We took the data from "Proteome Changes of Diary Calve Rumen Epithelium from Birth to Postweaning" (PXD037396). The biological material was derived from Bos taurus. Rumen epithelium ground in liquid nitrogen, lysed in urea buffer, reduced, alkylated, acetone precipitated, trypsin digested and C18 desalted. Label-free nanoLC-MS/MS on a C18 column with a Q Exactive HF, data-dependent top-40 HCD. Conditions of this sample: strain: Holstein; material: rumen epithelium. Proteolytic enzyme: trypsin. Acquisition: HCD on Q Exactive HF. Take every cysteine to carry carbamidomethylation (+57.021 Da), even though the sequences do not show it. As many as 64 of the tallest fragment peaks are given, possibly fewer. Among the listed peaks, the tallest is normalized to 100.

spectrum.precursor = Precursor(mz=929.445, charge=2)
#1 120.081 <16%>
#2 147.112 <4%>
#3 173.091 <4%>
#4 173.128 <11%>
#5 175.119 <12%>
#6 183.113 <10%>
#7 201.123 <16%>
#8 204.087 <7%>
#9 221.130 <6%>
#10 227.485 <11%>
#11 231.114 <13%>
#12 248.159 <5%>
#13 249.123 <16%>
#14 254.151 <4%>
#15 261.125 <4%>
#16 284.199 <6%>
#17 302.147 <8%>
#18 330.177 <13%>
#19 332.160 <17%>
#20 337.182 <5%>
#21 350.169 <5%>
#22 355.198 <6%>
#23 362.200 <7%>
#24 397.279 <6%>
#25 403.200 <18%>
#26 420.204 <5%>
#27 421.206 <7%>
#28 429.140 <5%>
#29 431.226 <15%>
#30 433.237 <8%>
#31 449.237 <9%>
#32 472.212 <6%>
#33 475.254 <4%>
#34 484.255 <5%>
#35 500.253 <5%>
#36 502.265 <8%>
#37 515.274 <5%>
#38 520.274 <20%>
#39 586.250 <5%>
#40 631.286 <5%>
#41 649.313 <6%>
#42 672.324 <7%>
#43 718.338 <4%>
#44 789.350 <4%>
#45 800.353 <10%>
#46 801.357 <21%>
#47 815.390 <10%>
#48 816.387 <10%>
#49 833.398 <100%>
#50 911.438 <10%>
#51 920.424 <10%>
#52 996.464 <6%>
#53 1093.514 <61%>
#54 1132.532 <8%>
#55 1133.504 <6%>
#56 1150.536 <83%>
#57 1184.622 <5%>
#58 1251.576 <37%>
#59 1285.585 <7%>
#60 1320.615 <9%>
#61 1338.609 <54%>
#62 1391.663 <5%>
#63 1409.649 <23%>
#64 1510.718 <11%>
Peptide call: VTFTASTGPYPSESANTK
Estimated confidence: 99%
Other contenders: none found
Formula: C81H124N20O30 | Calculated monoisotopic mass: 1856.8792 Da | Intensity explained: 73% | Protein: Protein-glutamine gamma-glutamyltransferase E (TGM3, A6QP57) | Protein positions: 52-69 | Taxon: Bos taurus | Precursor neutral mass: 1856.875 Da | Order not shown by the fragments: V1-T2, F3-T4, P11-S12
Assignments: 833.398 = y8, 1150.536 = y11, 1093.514 = y10, 1338.609 = b13, 1251.576 = y12, 1409.649 = y14, 520.274 = b5, 332.160 = TFT-H2O internal, 120.081 = F immonium, 201.123 = b2, 249.123 = TF internal, 431.226 = b4-H2O, 231.114 = TF-H2O internal, 330.177 = b3-H2O, 173.128 = a2, 816.387 = y8-H2O 13C, 815.390 = y8-H2O, 183.113 = b2-H2O, 449.237 = b4, 1320.615 = b13-H2O, 502.265 = b5-H2O, 433.237 = y4, 1132.532 = y11-H2O, 421.206 = TFTA internal, 362.200 = y3, 1133.504 = y11-NH3, 649.313 = y6, 996.464 = y9, 248.159 = y2, 350.169 = TFT internal, 718.338 = y7-H2O, 147.112 = y1, 173.091 = TA internal